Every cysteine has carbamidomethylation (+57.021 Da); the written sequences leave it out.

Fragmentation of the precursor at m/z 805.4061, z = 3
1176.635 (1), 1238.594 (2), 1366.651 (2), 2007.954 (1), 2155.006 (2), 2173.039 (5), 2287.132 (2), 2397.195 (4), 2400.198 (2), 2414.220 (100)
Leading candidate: KINESTQNWHQLENIGN(deam)FIK - about even; or KINESTQNWHQLEN(deam)IGNFIK - less likely
These differ only in where the modification sits.
Measured neutral mass: 2413.196 Da
Assignments (best match): {"2414.220": "precursor", "2173.039": "y18", "2155.006": "b18", "1366.651": "b11", "1238.594": "b10", "1176.635": "y10", "2007.954": "b17"}

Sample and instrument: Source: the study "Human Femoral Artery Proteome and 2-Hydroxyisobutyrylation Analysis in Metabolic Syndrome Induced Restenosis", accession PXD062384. Source species: Homo sapiens. The sample was digested using trypsin. Spectra were acquired on timsTOF Pro. Peaks come from MaxQuant's processed lists, in which most multiply charged fragments are given as 1+.